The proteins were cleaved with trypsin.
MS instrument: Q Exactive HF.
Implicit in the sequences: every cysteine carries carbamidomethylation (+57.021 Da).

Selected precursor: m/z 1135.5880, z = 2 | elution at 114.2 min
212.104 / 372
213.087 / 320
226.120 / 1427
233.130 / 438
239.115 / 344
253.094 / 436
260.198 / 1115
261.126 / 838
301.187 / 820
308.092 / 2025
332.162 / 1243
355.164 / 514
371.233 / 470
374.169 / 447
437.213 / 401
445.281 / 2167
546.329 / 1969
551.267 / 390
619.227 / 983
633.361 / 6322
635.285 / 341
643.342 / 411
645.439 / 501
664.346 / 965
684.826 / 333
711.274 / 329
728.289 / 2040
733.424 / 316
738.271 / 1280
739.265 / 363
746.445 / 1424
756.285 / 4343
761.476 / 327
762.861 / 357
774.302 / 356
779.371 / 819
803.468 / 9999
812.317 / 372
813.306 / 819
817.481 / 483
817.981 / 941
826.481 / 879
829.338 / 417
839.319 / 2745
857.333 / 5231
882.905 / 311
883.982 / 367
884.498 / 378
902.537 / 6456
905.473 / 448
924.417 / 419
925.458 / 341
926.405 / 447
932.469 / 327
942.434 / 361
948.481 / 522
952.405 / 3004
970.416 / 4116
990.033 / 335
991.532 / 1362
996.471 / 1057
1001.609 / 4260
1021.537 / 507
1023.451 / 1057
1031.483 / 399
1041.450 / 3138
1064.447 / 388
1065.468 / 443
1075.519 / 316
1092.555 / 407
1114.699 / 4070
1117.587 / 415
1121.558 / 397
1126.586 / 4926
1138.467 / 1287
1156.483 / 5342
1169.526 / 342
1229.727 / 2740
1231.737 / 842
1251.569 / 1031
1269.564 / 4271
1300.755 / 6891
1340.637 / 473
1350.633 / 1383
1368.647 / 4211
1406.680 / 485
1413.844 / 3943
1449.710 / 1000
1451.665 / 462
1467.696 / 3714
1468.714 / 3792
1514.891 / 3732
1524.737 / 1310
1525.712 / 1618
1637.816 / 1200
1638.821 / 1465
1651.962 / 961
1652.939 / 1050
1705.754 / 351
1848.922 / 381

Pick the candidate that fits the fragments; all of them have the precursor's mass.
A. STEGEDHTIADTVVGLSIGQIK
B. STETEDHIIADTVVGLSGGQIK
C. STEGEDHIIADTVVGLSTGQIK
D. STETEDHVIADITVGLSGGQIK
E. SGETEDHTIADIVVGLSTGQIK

Answer: E
Matching b and y ions: 16 for A, 2 for B, 22 for C, 2 for D and 30 for E.

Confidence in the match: 99%
Annotated peaks: 803.47 is y8; 1300.76 is y13; 902.54 is y9; 633.36 is y6; 1156.48 is b11; 857.33 is b8; 1126.59 is precursor-H2O(2+); 756.29 is b7; 1269.56 is b12; 1001.61 is y10; 1368.65 is b13; 970.42 is b9; 1114.70 is y11; 1413.84 is y14; 1514.89 is y15; 1467.70 is b14; 1041.45 is b10; 952.41 is b9-H2O; 839.32 is b8-H2O; 1229.73 is y12; 445.28 is y4; 728.29 is a7; 546.33 is y5; 1638.82 is b16 isotope; 746.45 is y7; 1350.63 is b13-H2O; 1524.74 is b15; 1138.47 is b11-H2O; 738.27 is b7-H2O; 1637.82 is b16; 260.20 is y2; 1023.45 is b10-H2O; 1251.57 is b12-H2O; 1449.71 is b14-H2O; 619.23 is b6; 1651.96 is y16; 817.98 is y16-H2O(2+) isotope; 826.48 is y16(2+); 817.48 is y16-H2O(2+); 1340.64 is a13; 371.23 is y3-NH3; 374.17 is int. STGQ; 253.09 is int. DH; 829.34 is a8; 883.98 is y17(2+); 762.86 is b15(2+); 239.12 is int. HT; 635.29 is b12(2+); 990.03 is y19-H2O(2+); 684.83 is b13(2+)